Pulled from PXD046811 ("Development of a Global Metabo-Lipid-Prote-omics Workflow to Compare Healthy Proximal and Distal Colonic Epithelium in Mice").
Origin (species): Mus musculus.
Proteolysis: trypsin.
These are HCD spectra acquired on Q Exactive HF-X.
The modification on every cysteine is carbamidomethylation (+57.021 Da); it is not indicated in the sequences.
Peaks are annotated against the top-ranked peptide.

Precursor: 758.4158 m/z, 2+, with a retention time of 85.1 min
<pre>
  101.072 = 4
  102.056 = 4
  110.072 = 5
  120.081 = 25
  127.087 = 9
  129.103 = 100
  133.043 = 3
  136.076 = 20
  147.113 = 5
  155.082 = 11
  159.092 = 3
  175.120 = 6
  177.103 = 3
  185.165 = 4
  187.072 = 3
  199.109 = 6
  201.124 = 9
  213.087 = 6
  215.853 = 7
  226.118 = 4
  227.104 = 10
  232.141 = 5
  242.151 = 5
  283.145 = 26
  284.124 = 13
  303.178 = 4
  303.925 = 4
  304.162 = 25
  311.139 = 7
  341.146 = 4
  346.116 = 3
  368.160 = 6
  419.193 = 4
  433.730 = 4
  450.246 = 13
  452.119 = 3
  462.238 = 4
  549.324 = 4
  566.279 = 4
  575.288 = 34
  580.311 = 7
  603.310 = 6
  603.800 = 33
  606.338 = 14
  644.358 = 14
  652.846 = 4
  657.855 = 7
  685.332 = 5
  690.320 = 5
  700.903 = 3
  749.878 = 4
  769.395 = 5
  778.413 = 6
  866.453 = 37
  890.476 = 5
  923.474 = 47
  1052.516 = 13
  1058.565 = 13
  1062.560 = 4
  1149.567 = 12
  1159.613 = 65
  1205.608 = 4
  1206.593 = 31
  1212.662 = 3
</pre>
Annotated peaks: 175.120 [y1] | 304.162 [y2] | 419.193 [y3] | 778.413 [y6] | 1062.560 [y9] | 1159.613 [y10] | 580.311 [y10^2] | 644.358 [y11^2] | 700.903 [y12^2] | 549.324 [b10^2] | 1212.662 [b11] | 201.124 [a2] | 102.056 [immonium E] | 120.081 [immonium F]
ID: DLKPGNIFLVDER
ID confidence: confident
PTMs: none | Formula: C68H110N18O21 | Calculated mass: 1514.8093 Da | Error: +5.1 ppm | Explained intensity: 23% | Backbone bonds with an ion: 8 of 12 | Organism: Mus musculus | Observed mass: 1514.817 Da | Residues whose order the peaks leave open: G5-I7, F8-V10
Further peaks fit a co-eluting peptide: FYGPEGPYGVFAGR (2+), giving 232.141 [y2] | 303.178 [y3] | 311.139 [b2] | 368.160 [b3] | 450.246 [y4] | 606.338 [y6] | 866.453 [y8] | 923.474 [y9] | 1052.516 [y10] | 1149.567 [y11] | 1206.593 [y12]